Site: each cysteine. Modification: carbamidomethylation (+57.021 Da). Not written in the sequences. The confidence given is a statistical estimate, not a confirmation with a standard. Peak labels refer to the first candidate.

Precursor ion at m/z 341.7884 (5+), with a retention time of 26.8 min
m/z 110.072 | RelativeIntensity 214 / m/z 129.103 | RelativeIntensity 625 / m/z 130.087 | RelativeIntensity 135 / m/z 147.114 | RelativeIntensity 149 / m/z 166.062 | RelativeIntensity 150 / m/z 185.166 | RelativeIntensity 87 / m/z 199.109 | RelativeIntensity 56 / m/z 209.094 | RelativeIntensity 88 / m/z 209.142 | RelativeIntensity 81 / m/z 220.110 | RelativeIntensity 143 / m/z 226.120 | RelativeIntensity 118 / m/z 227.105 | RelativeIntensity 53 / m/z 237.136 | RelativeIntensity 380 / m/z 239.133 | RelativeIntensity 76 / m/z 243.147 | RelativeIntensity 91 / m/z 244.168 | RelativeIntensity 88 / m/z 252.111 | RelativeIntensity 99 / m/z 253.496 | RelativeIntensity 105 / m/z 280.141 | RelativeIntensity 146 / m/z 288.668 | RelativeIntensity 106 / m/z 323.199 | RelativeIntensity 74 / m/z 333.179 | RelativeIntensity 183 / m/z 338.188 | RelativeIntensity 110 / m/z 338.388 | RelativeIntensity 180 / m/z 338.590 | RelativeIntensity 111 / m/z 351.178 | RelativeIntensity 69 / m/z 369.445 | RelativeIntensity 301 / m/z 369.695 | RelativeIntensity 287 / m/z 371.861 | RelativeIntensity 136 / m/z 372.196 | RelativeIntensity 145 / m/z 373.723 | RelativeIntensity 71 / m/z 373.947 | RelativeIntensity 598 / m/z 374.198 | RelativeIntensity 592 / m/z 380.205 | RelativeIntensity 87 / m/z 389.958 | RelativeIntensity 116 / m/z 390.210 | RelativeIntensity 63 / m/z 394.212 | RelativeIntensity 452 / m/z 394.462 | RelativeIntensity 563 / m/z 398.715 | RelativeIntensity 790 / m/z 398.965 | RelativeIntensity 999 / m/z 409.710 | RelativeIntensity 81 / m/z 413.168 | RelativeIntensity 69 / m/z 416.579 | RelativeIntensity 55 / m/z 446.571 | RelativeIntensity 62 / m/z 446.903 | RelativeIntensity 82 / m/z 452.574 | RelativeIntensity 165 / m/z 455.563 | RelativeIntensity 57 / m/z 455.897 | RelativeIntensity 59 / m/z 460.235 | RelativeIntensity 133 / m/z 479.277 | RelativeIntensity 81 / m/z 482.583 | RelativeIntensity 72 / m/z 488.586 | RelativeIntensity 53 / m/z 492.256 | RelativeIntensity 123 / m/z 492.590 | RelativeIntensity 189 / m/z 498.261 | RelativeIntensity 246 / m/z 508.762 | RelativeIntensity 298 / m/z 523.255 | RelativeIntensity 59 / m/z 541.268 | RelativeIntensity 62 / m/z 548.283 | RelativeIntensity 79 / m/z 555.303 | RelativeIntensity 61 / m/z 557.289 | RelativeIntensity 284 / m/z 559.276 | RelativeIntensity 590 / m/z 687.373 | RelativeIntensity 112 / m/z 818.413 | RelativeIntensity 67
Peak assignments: y1 +K = 147.11; y3 +GE = 333.18; y5 +PE = 559.28; y5++ = 280.14; y6 +K = 687.37; y7 +M = 818.41; y7++ = 409.71; y8++ +T = 460.24; y9++ +P = 508.76; y10++ +P = 557.29; y10+++ = 371.86; y12+++ +NK = 452.57; y13+++ +H = 498.26; y1-H2O = 129.10; y1-NH3 = 130.09; y5-H2O = 541.27; y10-H2O++ = 548.28; a2 = 185.17; prec-H2O^5 = 338.19; prec-NH3^5 = 338.39; VHN internal = 351.18; HNK internal = 380.21; PEGE internal = 413.17; VHNK internal = 479.28; PPTMK internal = 555.30; Imm-H = 110.07; prec-NH3^5 iso1 = 338.59; y10+++ iso1 = 372.20
Sequences that fit:
1. LVHNKPPTMKPEGEK	firm
Mods: none
Chemical formula: C75H125N21O22S
Theoretical neutral mass: 1703.9029 Da
Error: +1.6 ppm
Backbone bonds with an ion: 10 of 14
From protein: Cysteine-rich protein 2-binding protein (KAT14, Q9H8E8)
Residues: 204-218
Species: Homo sapiens
Measured neutral mass: 1703.906 Da
Order not fixed by the main ion series: L1-V2, N4-K5, P11-E12, G13-E14

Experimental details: The sample was obtained from Homo sapiens. Cleaved with trypsin. Fragmentation: HCD.